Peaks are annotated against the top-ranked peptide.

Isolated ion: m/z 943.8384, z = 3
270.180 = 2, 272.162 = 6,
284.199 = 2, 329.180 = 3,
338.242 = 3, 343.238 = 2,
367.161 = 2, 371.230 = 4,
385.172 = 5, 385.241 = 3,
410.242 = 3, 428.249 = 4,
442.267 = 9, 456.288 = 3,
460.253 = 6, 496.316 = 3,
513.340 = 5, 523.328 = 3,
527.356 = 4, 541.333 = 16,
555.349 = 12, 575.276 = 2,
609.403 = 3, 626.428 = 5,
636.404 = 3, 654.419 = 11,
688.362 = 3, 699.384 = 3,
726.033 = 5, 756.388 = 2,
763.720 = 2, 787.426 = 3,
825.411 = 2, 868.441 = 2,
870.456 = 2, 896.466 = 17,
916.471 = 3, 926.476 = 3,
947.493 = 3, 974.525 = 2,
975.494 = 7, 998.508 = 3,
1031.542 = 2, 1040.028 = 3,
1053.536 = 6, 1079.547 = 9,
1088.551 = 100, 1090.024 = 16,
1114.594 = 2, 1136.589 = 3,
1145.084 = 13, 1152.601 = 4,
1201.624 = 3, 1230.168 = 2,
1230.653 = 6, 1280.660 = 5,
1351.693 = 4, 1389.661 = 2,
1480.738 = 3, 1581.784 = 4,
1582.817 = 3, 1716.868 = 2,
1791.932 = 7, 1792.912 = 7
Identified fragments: {"y4": 460.253, "y5": 575.276, "y6": 688.362, "y7": 787.426, "y8": 916.471, "y9": 1053.536, "y10": 1152.601, "y11": 1280.660, "y12": 1351.693, "y13": 1480.738, "y14": 1581.784, "y16": 1791.932, "y16++": 896.466, "y18++": 975.494, "y19++": 1040.028, "y20++": 1088.551, "y21++": 1145.084, "y22++": 1201.624, "b3": 270.180, "b4": 371.230, "b5": 428.249, "b6": 541.333, "b7": 654.419, "y20-H2O++": 1079.547, "y21-NH3++": 1136.589, "b5-H2O": 410.242, "b6-H2O": 523.328, "b7-H2O": 636.404, "a6": 513.340, "a7": 626.428, "internal TGL": 272.162, "internal GLL": 284.199, "internal PEGT": 385.172, "internal TGLL": 385.241}
Peptide matches: {"AVVTGLLPEGTPLTEAQVHEVLDAVDR": "99%"}
PTMs: none; Elemental formula: C124H205N33O42; Calculated mass: 2828.4920 Da; Mass error: +0.5 ppm; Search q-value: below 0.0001; Residues whose order the peaks leave open: A1-V3, G10-T11, P12-L13, A24-R27

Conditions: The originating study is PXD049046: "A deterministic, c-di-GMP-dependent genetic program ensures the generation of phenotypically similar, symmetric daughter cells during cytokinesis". Sample origin: Myxococcus xanthus. Cells with biotin 100 µM and cephalexin 35 µg/ml for 4 h; RIPA lysis, streptavidin bead enrichment, on-bead trypsin digest, C18 desalting; nanoLC C18 40 min gradient, Orbitrap Exploris 480, data-dependent acquisition. The sample: material: cells; treatment: biotin 100 µM and cephalexin 35 µg/ml; time: 4 h; medium: 1% CTT liquid medium; extract: streptavidin enrichment of biotinylated proteins, on-bead tryptic digest. The peptides come from proteins digested with trypsin. Instrument: Orbitrap Exploris 480, HCD.